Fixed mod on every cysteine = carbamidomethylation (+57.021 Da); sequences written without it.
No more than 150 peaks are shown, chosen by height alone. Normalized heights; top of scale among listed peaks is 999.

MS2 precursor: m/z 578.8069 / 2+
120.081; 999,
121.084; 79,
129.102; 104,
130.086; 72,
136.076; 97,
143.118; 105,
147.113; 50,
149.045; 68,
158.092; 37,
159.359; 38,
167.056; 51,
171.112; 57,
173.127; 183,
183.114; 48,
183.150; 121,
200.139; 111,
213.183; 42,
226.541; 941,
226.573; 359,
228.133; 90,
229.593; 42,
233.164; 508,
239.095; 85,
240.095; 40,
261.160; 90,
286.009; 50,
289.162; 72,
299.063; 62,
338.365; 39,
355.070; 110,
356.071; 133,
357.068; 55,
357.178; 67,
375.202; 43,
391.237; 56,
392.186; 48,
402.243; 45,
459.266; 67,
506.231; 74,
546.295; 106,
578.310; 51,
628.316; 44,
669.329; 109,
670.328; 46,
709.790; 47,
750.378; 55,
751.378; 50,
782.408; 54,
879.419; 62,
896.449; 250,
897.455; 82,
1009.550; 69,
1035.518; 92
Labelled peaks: y1 = 147.113 | y3 = 391.237 | y5 = 669.329 | y6 = 782.408 | y7 = 896.449 | y8 = 1009.550 | b2 = 261.160 | b3 = 375.202 | y1-18 = 129.102 | y1-17 = 130.086 | b7-18 = 879.419 | a2 = 233.164 | immonium F = 120.081 | immonium Y = 136.076 | immonium F 13C = 121.084 | y5 13C = 670.328 | y7 13C = 897.455
Interpretation: FLNLYDMLK, probability 50% or FLNLYDMIK, probability 50%

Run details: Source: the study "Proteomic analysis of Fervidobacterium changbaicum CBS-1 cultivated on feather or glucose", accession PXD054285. This one is from Fervidobacterium changbaicum. Peptides were produced with trypsin as the protease. Acquired on Orbitrap Exploris 480.